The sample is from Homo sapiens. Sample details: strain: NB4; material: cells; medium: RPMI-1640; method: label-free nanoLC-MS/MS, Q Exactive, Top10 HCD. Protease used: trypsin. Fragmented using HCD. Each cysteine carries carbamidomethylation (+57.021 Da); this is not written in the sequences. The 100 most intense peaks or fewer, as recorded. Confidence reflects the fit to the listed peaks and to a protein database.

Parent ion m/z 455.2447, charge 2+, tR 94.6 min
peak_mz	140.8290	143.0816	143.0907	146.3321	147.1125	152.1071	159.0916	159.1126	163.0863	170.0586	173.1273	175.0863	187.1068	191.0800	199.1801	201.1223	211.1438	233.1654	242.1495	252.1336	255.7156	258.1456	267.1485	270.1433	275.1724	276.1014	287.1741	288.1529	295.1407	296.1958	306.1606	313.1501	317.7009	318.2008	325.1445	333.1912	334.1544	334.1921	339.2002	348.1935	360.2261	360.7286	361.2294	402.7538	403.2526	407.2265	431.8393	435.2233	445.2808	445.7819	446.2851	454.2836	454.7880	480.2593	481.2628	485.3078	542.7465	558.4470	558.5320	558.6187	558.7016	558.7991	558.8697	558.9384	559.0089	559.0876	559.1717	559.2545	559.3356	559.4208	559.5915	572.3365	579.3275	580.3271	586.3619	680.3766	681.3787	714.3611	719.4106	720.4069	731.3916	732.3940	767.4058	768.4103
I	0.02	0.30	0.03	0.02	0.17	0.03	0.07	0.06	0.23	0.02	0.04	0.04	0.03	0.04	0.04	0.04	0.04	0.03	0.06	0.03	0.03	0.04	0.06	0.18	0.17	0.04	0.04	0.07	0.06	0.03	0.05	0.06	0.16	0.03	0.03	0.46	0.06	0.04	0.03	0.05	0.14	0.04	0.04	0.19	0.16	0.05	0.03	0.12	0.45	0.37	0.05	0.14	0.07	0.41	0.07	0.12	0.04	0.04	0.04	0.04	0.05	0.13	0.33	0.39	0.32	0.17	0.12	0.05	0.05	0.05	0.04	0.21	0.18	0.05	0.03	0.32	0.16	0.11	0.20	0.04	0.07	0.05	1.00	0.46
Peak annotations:
y1: 147.1125
y2: 333.1912
y3: 480.2593
y4: 579.3275
y5: 680.3766
y6: 767.4058
b1: 143.0816
b3-H2O: 313.1501
STV-H2O internal: 270.1433
STV internal: 288.1529
TVF internal: 348.1935
STVF internal: 435.2233
immonium W: 159.0916
y2 isotope: 334.1921
y3 isotope: 481.2628
y4 isotope: 580.3271
y5 isotope: 681.3787
y6 isotope: 768.4103
Candidates, best first:
1. [+43.0058]-VSTVFWK (confidence 99%)
Formula: C44H64N10O11; Calculated mass: 908.4756 Da; Mass error: -0.8 ppm; Protein: Eukaryotic translation initiation factor 3 subunit A (EIF3A, Q14152); Protein positions: 279-285; Protein's organism: Homo sapiens; Residues the ladder does not order: none